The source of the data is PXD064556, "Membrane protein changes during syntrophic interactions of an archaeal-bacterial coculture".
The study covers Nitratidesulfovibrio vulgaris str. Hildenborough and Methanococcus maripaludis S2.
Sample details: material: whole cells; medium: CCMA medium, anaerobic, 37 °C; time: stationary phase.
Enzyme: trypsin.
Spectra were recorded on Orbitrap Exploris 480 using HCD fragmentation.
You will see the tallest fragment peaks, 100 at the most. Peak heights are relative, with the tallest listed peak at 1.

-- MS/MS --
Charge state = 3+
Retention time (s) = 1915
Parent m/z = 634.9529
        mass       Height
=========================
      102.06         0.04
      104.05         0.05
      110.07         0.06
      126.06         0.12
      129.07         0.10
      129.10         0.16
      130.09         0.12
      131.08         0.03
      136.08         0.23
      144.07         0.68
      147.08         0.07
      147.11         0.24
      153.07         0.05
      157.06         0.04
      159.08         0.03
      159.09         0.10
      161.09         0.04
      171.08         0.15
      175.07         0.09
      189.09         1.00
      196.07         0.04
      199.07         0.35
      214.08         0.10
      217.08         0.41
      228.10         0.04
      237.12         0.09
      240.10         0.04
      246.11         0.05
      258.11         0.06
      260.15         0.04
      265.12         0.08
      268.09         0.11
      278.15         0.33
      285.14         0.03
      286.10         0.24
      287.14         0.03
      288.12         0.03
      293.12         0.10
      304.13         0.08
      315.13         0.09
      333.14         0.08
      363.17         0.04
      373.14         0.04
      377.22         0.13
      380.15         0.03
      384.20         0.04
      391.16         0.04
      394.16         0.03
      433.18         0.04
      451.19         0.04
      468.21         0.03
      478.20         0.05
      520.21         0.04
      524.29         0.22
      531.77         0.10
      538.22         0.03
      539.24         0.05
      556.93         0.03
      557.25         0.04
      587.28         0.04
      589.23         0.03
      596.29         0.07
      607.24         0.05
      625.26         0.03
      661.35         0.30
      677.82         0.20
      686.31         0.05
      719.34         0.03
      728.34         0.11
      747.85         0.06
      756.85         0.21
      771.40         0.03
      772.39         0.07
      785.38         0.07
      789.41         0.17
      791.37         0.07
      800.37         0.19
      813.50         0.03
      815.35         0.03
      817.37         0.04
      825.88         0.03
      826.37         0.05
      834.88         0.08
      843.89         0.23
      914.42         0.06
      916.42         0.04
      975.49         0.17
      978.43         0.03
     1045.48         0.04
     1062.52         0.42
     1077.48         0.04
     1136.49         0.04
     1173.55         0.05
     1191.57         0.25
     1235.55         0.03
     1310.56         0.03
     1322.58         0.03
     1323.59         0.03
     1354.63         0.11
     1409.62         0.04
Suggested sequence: DTSSGTYESWQHFVMK - confident
PTMs: none; Elemental formula: C84H119N21O28S; Monoisotopic mass: 1901.8254 Da; Matched intensity: 71%; Backbone bonds with an ion: 14 of 15; Taxon: Nitratidesulfovibrio vulgaris; Measured neutral mass: 1901.837 Da; Order not fixed by the main ion series: D1-T2
Annotation:
102.06 immonium E
104.05 immonium M
110.07 immonium H
129.10 y1-H2O
130.09 y1-NH3
131.08 int(GT-CO)
136.08 immonium Y
147.08 int(SS-CO)
147.11 y1
157.06 int(SS-H2O)
159.08 int(GT)
159.09 immonium W
175.07 int(SS)
189.09 a2
199.07 b2-H2O
217.08 b2
237.12 int(TY-CO)
260.15 y2-H2O
265.12 int(TY)
278.15 y2
285.14 int(HF)
286.10 b3-H2O
293.12 int(YE)
333.14 int(TSSG)
373.14 b4-H2O
377.22 y3
380.15 int(YES)
384.20 int(HFV)
394.16 int(TYE)
451.19 int(GTYE)
524.29 y4
531.77 y8²⁺
539.24 int(SWQH)
587.28 y9-H2O²⁺
596.29 y9²⁺
661.35 y5
677.82 y10²⁺
719.34 y11-H2O²⁺
728.34 y11²⁺
747.85 y12-H2O²⁺
756.85 y12²⁺
772.39 y6-NH3
789.41 y6
791.37 y13-H2O²⁺
800.37 y13²⁺
834.88 y14-H2O²⁺
843.89 y14²⁺
975.49 y7
1062.52 y8
1173.55 y9-H2O
1191.57 y9
1354.63 y10